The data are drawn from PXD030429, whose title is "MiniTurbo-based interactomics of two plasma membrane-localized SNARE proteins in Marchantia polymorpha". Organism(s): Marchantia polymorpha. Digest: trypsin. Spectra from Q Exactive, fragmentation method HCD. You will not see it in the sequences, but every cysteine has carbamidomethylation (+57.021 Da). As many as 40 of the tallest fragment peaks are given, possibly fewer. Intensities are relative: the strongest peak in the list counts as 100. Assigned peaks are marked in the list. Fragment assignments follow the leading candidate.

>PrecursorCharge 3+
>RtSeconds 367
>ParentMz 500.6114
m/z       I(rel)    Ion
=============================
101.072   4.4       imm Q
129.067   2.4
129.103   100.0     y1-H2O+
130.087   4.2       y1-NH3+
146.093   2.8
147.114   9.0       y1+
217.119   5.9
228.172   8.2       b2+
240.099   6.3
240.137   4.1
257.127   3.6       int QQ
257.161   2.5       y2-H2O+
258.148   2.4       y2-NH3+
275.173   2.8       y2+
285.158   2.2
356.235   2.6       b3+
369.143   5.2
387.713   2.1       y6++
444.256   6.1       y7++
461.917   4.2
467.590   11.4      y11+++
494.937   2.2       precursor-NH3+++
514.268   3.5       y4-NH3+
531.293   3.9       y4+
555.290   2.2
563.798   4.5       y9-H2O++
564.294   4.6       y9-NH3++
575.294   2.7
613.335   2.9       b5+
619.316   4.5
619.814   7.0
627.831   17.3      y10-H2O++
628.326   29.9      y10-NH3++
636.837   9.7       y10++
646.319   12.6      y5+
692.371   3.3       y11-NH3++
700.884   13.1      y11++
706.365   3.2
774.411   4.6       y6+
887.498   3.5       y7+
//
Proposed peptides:
1) VKQQELKDQQQK (confidence 99%)
Mass error: +1.3 ppm | Matched intensity: 84% | Order not fixed by the main ion series: Q4-E5